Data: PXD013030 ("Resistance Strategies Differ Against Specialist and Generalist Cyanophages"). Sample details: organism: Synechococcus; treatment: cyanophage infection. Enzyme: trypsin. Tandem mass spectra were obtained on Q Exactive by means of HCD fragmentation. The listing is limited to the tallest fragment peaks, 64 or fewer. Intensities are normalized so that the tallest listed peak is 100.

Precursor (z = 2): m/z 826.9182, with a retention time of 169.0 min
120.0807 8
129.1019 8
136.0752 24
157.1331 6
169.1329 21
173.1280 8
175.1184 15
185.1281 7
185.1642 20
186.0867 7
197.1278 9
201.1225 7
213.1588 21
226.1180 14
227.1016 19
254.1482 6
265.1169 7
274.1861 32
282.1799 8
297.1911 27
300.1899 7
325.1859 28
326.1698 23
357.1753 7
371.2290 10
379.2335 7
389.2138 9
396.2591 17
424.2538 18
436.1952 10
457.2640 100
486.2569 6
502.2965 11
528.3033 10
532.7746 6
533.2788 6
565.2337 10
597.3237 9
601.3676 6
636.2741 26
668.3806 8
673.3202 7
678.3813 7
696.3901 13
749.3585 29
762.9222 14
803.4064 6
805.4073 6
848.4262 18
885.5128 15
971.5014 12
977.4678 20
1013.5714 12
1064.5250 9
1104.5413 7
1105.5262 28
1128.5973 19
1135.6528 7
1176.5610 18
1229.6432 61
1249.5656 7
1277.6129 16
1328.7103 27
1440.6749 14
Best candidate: IVYTAQEVLAETC[+57.0215]R (0.99)
Formula: C71H117N19O24S
Calculated monoisotopic mass: 1651.8240 Da
Precursor error: -1.3 ppm
Matched intensity: 29%
Bond coverage: 11 of 13
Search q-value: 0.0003
Measured neutral mass: 1651.822 Da
Order taken from the database: I1-V2, T12-C13
Annotation: 175.12: y1+, 436.20: y3+, 565.23: y4+, 636.27: y5+, 749.36: y6+, 848.43: y7+, 977.47: y8+, 1105.53: y9+, 1176.56: y10+, 1277.61: y11+, 1440.67: y12+, 213.16: b2+, 805.41: b7+, 185.16: a2+, 357.18: int(QEV), 136.08: Imm-Y
Likely co-fragmented peptide: AGPVVTDQGNLVLDVR/2 at m/z 826.95, with 226.12: b3+, 274.19: y2+, 325.19: b4+, 389.21: y3+, 424.25: b5+, 502.30: y4+, 601.37: y5+, 885.51: y8+, 1013.57: y9+, 1128.60: y10+, 1229.64: y11+, 1328.71: y12+